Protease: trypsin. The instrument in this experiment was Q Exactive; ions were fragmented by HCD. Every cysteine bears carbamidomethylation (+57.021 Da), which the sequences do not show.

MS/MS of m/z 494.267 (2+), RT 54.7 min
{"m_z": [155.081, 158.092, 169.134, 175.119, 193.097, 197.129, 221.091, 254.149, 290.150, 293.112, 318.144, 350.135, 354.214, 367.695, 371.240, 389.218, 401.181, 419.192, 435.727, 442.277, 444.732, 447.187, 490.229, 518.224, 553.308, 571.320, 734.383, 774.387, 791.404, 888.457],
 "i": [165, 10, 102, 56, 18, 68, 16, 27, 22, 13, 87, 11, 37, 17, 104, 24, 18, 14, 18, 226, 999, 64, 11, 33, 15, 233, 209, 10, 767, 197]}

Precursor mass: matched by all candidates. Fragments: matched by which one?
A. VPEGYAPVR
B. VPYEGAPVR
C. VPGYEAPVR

Option C. Ion matches (b and y): 7 for A, 7 for B and 11 for C.

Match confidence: 99%
Explained peaks: 155.081 = PG internal; 158.092 = y1-NH3; 169.134 = a2; 175.119 = y1; 193.097 = GY-CO internal; 197.129 = b2; 221.091 = GY internal; 254.149 = b3; 293.112 = YE internal; 318.144 = PGY internal; 350.135 = GYE internal; 354.214 = y3-NH3; 367.695 = y6(2+); 371.240 = y3; 435.727 = y8-H2O(2+); 442.277 = y4; 444.732 = y8(2+); 447.187 = PGYE internal; 518.224 = PGYEA internal; 553.308 = y5-H2O; 571.320 = y5; 734.383 = y6; 791.404 = y7; 888.457 = y8